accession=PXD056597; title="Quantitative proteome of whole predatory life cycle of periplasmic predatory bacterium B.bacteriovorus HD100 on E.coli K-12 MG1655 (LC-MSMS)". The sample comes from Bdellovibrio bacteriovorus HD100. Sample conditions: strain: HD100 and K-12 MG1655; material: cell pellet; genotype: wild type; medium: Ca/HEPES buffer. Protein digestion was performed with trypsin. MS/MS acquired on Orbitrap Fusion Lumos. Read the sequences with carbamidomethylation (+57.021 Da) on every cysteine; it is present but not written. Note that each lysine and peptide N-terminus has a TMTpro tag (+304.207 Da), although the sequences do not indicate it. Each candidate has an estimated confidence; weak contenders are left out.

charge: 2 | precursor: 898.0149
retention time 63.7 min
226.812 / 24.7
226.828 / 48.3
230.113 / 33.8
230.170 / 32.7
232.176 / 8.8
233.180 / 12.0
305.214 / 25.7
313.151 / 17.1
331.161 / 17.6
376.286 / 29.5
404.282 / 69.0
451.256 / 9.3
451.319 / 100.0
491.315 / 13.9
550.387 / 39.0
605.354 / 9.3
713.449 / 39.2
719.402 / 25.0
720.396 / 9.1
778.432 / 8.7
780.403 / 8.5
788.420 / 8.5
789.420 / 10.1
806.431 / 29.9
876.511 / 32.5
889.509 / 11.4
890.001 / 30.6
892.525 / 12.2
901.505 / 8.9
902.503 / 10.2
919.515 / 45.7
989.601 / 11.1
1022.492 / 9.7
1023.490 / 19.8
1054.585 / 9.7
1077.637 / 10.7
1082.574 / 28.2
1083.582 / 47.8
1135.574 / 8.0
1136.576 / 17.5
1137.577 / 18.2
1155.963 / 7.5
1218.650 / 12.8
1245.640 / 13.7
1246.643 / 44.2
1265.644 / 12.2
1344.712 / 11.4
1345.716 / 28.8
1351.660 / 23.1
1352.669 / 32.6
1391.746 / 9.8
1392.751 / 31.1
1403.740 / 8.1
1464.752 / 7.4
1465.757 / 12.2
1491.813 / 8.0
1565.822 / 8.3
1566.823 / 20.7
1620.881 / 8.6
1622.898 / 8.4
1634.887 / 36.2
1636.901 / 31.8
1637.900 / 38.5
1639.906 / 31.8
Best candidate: VSNNSLYYVK
ID confidence: 0.99
Modified residues: only the fixed ones | Formula: C70[13C]14H133N15[15N]4O23 | Theoretical neutral mass: 1794.0173 Da | Error: -1.1 ppm | Intensity explained: 42% | Bond coverage: 9 of 9 | Taxon: Bdellovibrio bacteriovorus
Fragment matches: 451.319 y1, 404.282 b1, 919.515 b6, 713.449 y3, 550.387 y2, 876.511 y4, 806.431 b5, 376.286 a1, 1082.574 b7, 305.214 intact tag, 719.402 b4, 491.315 b2, 1245.640 b8, 889.509 precursor-17^2, 1344.712 b9, 989.601 y5, 902.503 b6-18 isotope, 1391.746 y9, 1054.585 a7, 605.354 b3, 901.505 b6-18, 778.432 a5, 788.420 b5-18